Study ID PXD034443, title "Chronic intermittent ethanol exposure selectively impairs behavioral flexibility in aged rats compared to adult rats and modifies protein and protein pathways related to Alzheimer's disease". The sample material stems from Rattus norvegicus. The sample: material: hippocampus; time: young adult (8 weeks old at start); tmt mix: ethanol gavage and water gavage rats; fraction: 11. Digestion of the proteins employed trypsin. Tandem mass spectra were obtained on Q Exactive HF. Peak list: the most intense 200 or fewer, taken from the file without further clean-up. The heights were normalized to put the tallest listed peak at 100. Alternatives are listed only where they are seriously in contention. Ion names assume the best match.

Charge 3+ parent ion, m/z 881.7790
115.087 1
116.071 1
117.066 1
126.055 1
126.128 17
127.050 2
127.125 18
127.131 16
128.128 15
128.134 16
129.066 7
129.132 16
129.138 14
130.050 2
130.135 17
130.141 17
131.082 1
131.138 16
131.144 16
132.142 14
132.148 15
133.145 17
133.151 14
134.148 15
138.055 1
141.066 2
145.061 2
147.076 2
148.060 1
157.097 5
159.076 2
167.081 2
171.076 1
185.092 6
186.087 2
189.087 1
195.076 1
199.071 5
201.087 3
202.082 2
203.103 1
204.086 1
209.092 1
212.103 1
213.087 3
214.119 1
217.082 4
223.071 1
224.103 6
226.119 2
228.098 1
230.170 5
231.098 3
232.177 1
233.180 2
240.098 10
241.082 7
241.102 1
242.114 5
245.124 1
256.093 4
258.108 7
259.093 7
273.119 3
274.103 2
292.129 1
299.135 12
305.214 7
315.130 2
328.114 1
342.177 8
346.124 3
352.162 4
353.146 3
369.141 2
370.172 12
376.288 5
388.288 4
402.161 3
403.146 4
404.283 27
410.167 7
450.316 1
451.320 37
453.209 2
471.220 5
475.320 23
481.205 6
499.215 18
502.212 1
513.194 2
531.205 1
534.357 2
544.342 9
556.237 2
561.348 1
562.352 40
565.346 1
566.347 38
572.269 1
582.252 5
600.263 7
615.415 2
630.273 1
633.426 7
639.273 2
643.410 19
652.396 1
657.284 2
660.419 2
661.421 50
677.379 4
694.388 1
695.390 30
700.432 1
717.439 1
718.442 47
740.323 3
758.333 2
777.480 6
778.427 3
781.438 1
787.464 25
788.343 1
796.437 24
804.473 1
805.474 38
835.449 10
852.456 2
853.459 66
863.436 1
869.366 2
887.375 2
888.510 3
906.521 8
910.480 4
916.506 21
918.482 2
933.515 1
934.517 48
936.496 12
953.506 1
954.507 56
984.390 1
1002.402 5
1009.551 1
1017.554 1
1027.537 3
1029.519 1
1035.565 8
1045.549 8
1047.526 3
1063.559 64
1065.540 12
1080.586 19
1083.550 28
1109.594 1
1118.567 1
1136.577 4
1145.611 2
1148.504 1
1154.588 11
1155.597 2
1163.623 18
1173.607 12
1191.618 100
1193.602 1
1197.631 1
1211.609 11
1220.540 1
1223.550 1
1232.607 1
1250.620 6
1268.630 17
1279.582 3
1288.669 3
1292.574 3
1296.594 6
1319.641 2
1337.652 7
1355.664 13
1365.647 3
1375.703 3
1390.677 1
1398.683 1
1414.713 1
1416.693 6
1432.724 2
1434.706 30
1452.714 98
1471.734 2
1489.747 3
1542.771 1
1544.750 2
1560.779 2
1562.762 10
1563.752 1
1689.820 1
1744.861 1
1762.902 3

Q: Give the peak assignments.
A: 451.320 [y1 +K[+304.2071]], 566.347 [y2 +D], 695.390 [y3 +E], 796.437 [y4 +T], 853.459 [y5 +G], 954.507 [y6 +T], 1083.550 [y7 +E], 1154.588 [y8 +A], 1211.609 [y9 +G], 1268.630 [y10 +G], 1355.664 [y11 +S], 1452.714 [y12 +P], 404.283 [b1 +[+304.2071]-V], 475.320 [b2 +A], 562.352 [b3 +S], 661.421 [b4 +V], 718.442 [b5 +G], 805.474 [b6 +S], 934.517 [b7 +E], 1063.559 [b8 +E], 1191.618 [b9 +Q], 1288.669 [b10 +P], 1375.703 [b11 +S], 1432.724 [b12 +G], 1489.747 [b13 +G], 1560.779 [b14 +A], 1689.820 [b15 +E], 677.379 [y3-H2O], 778.427 [y4-H2O], 835.449 [y5-H2O], 936.496 [y6-H2O], 1065.540 [y7-H2O], 1136.577 [y8-H2O], 1193.602 [y9-H2O], 1250.620 [y10-H2O], 1337.652 [y11-H2O], 1434.706 [y12-H2O], 1562.762 [y13-H2O], 544.342 [b3-H2O], 643.410 [b4-H2O], 700.432 [b5-H2O], 787.464 [b6-H2O], 916.506 [b7-H2O], 1045.549 [b8-H2O], 1173.607 [b9-H2O], 1414.713 [b12-H2O], 1471.734 [b13-H2O], 1542.771 [b14-H2O], 376.288 [a1], 534.357 [a3], 633.426 [a4], 777.480 [a6], 906.521 [a7], 1035.565 [a8], 1163.623 [a9], 117.066 [internal-GS-CO], 127.050 [internal-GS-H2O], 129.066 [internal-GA], 131.082 [internal-AS-CO], 141.066 [internal-AS-H2O], 145.061 [internal-GS], 157.097 [internal-VG], 159.076 [internal-AS], 167.081 [internal-PS-H2O], 185.092 [internal-PS], 186.087 [internal-GGA], 189.087 [internal-SE-CO], 199.071 [internal-SE-H2O], 201.087 [internal-AE], 202.082 [internal-SGG], 203.103 [internal-ET-CO], 213.087 [internal-ET-H2O], 217.082 [internal-SE], 224.103 [internal-PSG-H2O], 226.119 [internal-QP], 231.098 [internal-ET], 240.098 [internal-EQ-H2O], 241.082 [internal-EE-H2O], 242.114 [internal-PSG], 256.093 [internal-GSE-H2O], 258.108 [internal-EQ], 259.093 [internal-EE], 273.119 [internal-SGGA], 274.103 [internal-GSE], 299.135 [internal-PSGG], 315.130 [internal-GGAE], 328.114 [internal-SEE-H2O], 346.124 [internal-SEE], 370.172 [internal-QPSG], 403.146 [internal-GSEE], 499.215 [internal-PSGGAE], 305.214 [whole tag], 126.128 [reporter ion], 127.125 [reporter ion], 127.131 [reporter ion], 128.128 [reporter ion], 128.134 [reporter ion], 129.132 [reporter ion], 129.138 [reporter ion], 130.135 [reporter ion], 130.141 [reporter ion], 131.138 [reporter ion], 131.144 [reporter ion], 132.142 [reporter ion], 132.148 [reporter ion], 133.145 [reporter ion], 133.151 [reporter ion], 134.148 [reporter ion], 241.102 [internal-EQ-H2O iso1], 1155.597 [y8 iso1]

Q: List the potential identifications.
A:
#1 [+304.2071]-VASVGSEEQPSGGAETGTEDK[+304.2071], 99%

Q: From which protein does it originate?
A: Mitochondrial poly(A) polymerase (Mtpap, D3ZPN5), residues 55 to 75.

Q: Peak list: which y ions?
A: y1, y2, y3, y4, y5, y6, y7, y8, y9, y10, y11 and y12.

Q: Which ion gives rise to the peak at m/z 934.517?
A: m/z 934.517 is identified as b7, representing the first 7 residues (VASVGSE), charge 1+.